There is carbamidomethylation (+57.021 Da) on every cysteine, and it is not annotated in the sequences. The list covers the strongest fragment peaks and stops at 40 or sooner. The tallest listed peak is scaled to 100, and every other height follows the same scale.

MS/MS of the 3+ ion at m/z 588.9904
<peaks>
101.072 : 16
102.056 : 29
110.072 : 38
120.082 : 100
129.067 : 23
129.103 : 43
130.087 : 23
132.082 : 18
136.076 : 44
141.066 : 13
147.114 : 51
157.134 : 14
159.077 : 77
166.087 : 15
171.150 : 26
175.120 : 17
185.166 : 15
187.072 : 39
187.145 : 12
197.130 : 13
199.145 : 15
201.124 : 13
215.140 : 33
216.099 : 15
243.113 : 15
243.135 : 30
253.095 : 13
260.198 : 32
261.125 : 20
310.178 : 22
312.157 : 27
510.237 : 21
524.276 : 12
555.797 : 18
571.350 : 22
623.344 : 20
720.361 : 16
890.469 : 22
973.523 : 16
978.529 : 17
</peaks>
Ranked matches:
1) DALEIIHDVSTPVDIK (confidence 90%)
Calculated monoisotopic mass: 1763.9305 Da | Explained intensity: 42% | Cleavages seen: 6 of 15 | From protein: T-complex protein 1 subunit gamma (CCT3, Q5AK16) | Residues: 132-147
Fragment annotation:
102.06: imm. E
110.07: imm. H
129.10: y1-H2O
130.09: y1-NH3
147.11: y1
159.08: a2
187.07: b2
260.20: y2
312.16: internal-PVD
524.28: b5-H2O
555.80: y10²⁺
571.35: y5
973.52: y9

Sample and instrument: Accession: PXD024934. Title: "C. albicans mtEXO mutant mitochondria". Sample organism: Candida albicans. Experimental condition: material: isolated mitochondria; extract: FASP trypsin digest. Protease for the digest: trypsin. For these measurements the instrument was LTQ Orbitrap Elite and fragmentation was done by HCD.